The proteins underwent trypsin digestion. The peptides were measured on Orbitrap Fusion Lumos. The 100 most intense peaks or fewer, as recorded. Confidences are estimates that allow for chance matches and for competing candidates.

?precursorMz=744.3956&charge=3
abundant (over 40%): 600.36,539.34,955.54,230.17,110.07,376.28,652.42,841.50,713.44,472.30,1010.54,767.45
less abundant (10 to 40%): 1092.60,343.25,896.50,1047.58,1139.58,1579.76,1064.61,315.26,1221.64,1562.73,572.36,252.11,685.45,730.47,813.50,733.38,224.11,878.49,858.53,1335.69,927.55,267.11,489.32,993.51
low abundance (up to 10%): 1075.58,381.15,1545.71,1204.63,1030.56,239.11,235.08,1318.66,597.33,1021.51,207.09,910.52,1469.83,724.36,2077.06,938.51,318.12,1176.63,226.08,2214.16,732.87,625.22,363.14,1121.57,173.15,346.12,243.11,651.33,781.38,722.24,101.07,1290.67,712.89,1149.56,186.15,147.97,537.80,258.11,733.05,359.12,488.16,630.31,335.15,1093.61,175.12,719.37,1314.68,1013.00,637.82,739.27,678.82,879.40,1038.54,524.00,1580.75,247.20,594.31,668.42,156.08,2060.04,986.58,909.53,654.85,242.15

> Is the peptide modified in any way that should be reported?
Yes, it is modified: a TMT 6/10/11-plex tag on the N-terminus and a TMT 6/10/11-plex tag on K14.

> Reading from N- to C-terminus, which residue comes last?
Residue: lysine (K).

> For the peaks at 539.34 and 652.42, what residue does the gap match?
The match is leucine or isoleucine (L/I): gap 113.08, residue mass 113.08.

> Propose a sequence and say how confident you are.
[TMT6plex]-IEQLQNHENEDIYK[TMT6plex] - high

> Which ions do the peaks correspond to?
101.07 imm(Q); 110.07 imm(H); 224.11 int. NH-CO; 230.17 whole tag; 239.11 int. HE-CO; 242.15 int. QL; 243.11 int. QN; 252.11 int. NH; 258.11 int. EQ; 267.11 int. HE; 315.26 a1; 343.25 b1; 359.12 int. NED; 363.14 int. NHE-H2O; 376.28 y1; 381.15 int. NHE; 472.30 b2; 488.16 int. ENED; 537.80 b7-H2O 2+; 539.34 y2; 572.36 a3; 600.36 b3; 630.31 y8-NH3 2+; 652.42 y3; 685.45 a4; 713.44 b4; 724.36 b10-NH3 2+; 732.87 b10 2+; 767.45 y4; 781.38 b11-H2O 2+; 813.50 a5; 841.50 b5; 878.49 y5-H2O; 896.50 y5; 927.55 a6; 938.51 b6-NH3; 955.54 b6; 993.51 y6-NH3; 1010.54 y6; 1064.61 a7; 1075.58 b7-NH3; 1092.60 b7; 1093.61 b7 M+1; 1121.57 y7-H2O; 1139.58 y7; 1204.63 b8-NH3; 1221.64 b8; 1318.66 b9-NH3; 1335.69 b9; 1562.73 b11-NH3; 1579.76 b11